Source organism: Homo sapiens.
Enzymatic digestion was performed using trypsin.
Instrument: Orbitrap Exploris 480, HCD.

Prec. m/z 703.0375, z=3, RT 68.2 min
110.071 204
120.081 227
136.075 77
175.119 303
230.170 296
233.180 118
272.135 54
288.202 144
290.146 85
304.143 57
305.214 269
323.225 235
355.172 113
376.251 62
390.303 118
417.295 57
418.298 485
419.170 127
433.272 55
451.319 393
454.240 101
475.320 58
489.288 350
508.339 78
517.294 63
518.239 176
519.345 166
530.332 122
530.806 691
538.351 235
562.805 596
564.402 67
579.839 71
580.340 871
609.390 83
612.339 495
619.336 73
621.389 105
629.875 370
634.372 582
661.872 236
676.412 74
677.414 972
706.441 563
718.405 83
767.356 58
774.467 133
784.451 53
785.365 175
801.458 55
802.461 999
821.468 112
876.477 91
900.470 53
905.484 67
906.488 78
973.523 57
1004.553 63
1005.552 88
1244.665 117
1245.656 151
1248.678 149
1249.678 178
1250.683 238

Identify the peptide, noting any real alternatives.
[TMTpro]-LTDC[Trioxidation]VVM[Oxidation]RDPASK[TMTpro] [0.90]

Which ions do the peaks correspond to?
tag ion at 305.21 | a1 at 390.30 | b1 at 418.30 | M[Oxidation]RD internal at 419.17 | y1 at 451.32 | y6++ at 489.29 | VM[Oxidation]RD internal at 518.24 | b2 at 519.35 | y7-CH4SO++ at 530.81 | y2 at 538.35 | y7++ at 562.81 | y8-CH4SO++ at 580.34 | y3 at 609.39 | y8++ at 612.34 | y9-CH4SO++ at 629.88 | b3 at 634.37 | y9++ at 661.87 | y4 at 706.44 | b4-H2O at 767.36 | b4 at 785.37 | y5 at 821.47

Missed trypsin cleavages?
Yes, 1; the enzyme did not cut after R8.

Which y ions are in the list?
y1, y2, y3, y4, y5, y6, y7, y8 and y9.

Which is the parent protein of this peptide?
Heterogeneous nuclear ribonucleoproteins A2/B1 (HNRNPA2B1, P22626), residues 47 to 59.